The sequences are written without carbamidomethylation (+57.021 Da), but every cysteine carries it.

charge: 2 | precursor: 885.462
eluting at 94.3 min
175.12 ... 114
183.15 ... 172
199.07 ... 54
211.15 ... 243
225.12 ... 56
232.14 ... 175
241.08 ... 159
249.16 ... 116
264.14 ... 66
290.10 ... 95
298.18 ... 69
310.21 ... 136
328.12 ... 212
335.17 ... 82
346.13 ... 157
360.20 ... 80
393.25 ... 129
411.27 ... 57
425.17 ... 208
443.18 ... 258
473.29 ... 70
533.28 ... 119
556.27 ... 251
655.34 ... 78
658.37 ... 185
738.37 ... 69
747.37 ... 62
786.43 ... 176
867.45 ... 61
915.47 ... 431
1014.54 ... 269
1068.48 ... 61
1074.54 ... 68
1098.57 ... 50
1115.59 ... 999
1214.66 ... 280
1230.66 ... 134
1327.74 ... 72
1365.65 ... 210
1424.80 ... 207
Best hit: (+42.01)-SESPLVTVEQGQLQGR
Estimated confidence: confident
Lower-ranked matches: -
PTMs: acetylation on the N-terminus
Calculated monoisotopic mass: 1768.8955 Da
Backbone bonds with an ion: 12 of 15
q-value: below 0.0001
Order not shown by the fragments: S1-S3, G11-Q12
Identified fragments:
mz,ion
175.12,y1+
183.15,internal PL-CO
211.15,internal PL
232.14,y2+
241.08,b2-H2O+
298.18,internal SPL
310.21,internal PLV
328.12,b3-H2O+
346.13,b3+
360.20,y3+
411.27,internal PLVT
425.17,b4-H2O+
443.18,b4+
473.29,y4+
556.27,b5+
655.34,b6+
658.37,y6+
738.37,b7-H2O+
786.43,y7+
915.47,y8+
1014.54,y9+
1098.57,y10-NH3+
1115.59,y10+
1214.66,y11+
1327.74,y12+
1424.80,y13+

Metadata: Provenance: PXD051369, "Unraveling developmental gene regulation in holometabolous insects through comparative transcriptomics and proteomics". The biological source of the sample is Bombyx mori. The proteins had been digested by trypsin. Data were collected with HCD fragmentation on Orbitrap Exploris 480.